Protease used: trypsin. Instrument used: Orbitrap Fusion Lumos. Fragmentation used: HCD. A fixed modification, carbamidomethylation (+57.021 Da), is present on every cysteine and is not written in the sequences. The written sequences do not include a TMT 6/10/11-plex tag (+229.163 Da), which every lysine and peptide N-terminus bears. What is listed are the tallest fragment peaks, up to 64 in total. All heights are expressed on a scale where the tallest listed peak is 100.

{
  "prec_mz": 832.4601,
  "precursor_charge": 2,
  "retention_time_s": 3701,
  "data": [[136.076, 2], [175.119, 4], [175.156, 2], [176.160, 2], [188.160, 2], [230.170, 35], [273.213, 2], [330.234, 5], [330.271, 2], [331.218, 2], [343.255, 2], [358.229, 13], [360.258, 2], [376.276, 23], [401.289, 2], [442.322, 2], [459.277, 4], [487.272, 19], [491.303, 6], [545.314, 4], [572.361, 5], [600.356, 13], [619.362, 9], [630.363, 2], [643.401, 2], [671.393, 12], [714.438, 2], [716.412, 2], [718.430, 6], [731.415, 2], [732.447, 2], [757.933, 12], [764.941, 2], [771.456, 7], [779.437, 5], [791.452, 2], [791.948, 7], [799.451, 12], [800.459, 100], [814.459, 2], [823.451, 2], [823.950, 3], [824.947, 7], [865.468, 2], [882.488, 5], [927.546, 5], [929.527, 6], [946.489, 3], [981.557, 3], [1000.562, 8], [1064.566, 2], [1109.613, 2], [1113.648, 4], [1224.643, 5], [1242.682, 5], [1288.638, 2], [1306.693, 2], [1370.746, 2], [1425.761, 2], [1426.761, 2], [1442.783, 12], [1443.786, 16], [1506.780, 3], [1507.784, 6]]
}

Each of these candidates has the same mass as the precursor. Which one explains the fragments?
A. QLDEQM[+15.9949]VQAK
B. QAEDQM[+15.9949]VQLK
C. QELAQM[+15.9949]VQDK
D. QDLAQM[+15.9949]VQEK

The answer is C, QELAQM[+15.9949]VQDK.

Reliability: confident, 99%
Peak labels:
m/z 230.170: cleaved tag
m/z 330.234: a1
m/z 358.229: b1
m/z 376.276: y1
m/z 459.277: a2
m/z 487.272: b2
m/z 491.303: y2
m/z 572.361: a3
m/z 600.356: b3
m/z 619.362: y3
m/z 643.401: a4
m/z 671.393: b4
m/z 718.430: y4
m/z 771.456: a5
m/z 799.451: b5
m/z 800.459: prec-CH4SO^2
m/z 823.451: prec-H2O^2
m/z 823.950: prec-NH3^2
m/z 865.468: y5
m/z 882.488: b6-CH4SO
m/z 929.527: y6-CH4SO
m/z 946.489: b6
m/z 981.557: b7-CH4SO
m/z 1000.562: y7-CH4SO
m/z 1064.566: y7
m/z 1109.613: b8-CH4SO
m/z 1113.648: y8-CH4SO
m/z 1224.643: b9-CH4SO
m/z 1242.682: y9-CH4SO
m/z 1288.638: b9
m/z 1306.693: y9